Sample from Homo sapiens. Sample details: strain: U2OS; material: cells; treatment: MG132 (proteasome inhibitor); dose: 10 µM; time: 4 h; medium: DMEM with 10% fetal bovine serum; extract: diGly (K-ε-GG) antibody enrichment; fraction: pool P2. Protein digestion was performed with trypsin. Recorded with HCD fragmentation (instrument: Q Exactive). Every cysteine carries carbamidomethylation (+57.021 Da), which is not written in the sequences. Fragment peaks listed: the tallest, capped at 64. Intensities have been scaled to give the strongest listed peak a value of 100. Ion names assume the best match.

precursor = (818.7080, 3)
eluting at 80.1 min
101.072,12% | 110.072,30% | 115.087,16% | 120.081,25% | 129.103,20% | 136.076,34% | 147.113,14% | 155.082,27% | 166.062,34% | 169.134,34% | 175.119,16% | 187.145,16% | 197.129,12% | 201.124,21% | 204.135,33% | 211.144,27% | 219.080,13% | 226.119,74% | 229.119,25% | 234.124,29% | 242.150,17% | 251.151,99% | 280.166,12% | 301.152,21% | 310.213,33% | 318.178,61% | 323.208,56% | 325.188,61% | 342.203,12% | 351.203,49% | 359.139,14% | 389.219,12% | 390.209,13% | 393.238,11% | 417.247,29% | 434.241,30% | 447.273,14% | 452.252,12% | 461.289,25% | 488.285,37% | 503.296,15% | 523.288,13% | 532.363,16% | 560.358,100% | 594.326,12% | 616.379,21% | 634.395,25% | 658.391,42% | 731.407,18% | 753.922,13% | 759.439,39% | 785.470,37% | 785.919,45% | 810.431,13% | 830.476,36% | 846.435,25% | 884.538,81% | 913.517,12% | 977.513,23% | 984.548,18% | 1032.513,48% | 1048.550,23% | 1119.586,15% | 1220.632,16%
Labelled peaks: 175.119 is y1 +R; 390.209 is y3 +TN; 503.296 is y4 +I; 616.379 is y5 +I; 731.407 is y6 +D; 846.435 is y7 +D; 1032.513 is y8 +W; 136.076 is imm. Y
Candidate sequences:
1) YPDAK(+114.04)M(+15.99)DPM(+15.99)NIWDDIITNR - 90%
Elemental formula: C105H160N28O36S2
Calculated mass: 2453.0991 Da
Intensity explained: 10%
Another precursor seems to contribute: IHPLVPQVPGPVTAAM(+15.99)ATGLAVNGK (3+, m/z 818.79): 147.113 is y1; 204.135 is y2; 251.151 is b2; 318.178 is y3; 417.247 is y4; 461.289 is b4; 488.285 is y5; 560.358 is b5; 658.391 is y7; 759.439 is y8; 785.470 is b7; 830.476 is y9; 884.538 is b8; 977.513 is y10; 1048.550 is y11; 1119.586 is y12; 1220.632 is y13